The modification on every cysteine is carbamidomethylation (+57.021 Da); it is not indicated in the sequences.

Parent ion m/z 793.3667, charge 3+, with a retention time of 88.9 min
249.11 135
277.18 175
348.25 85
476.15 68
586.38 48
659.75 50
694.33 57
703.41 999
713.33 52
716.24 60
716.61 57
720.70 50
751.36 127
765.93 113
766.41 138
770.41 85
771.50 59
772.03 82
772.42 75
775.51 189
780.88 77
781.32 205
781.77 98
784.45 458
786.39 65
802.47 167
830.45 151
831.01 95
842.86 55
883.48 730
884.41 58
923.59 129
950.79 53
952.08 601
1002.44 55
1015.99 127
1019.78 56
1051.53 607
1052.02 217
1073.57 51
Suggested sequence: FEAQGWEVLTVDGHDM(+15.99)EAVTK (confident)
Molecular formula: C104H156N26O36S; Theoretical neutral mass: 2377.0896 Da; Bonds covered: 8 of 20; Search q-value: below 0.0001; Taxon: Prymnesium parvum; Measured neutral mass: 2377.078 Da
Assignments:
249.11 135 a2
277.18 175 b2
348.25 85 b3
476.15 68 b4
586.38 48 ?
659.75 50 y12(2+)
694.33 57 y6
703.41 999 ?
713.33 52 ?
716.24 60 ?
716.61 57 y13(2+)
720.70 50 ?
751.36 127 ?
765.93 113 y14(2+)
766.41 138 ?
770.41 85 ?
771.50 59 ?
772.03 82 ?
772.42 75 ?
775.51 189 ?
780.88 77 ?
781.32 205 ?
781.77 98 ?
784.45 458 ?
786.39 65 ?
802.47 167 ?
830.45 151 y15(2+) or b7-H2O
831.01 95 ?
842.86 55 b15(2+)
883.48 730 ?
884.41 58 ?
923.59 129 y16(2+)
950.79 53 ?
952.08 601 y17(2+)
1002.44 55 ?
1015.99 127 y18(2+)
1019.78 56 ?
1051.53 607 y19(2+)
1052.02 217 ?
1073.57 51 ?

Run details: The sample comes from Prymnesium parvum. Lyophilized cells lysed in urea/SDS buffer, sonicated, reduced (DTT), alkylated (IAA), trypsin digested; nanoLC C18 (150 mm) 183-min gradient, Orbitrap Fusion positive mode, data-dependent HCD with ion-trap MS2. Sample details: strain: 12B1; material: lyophilized cell pellet; extract: tryptic peptides (urea/SDS lysate). enzyme=trypsin. Which instrument and fragmentation? Orbitrap Fusion and CID. Expect fragment mass errors of up to 0.5 m/z.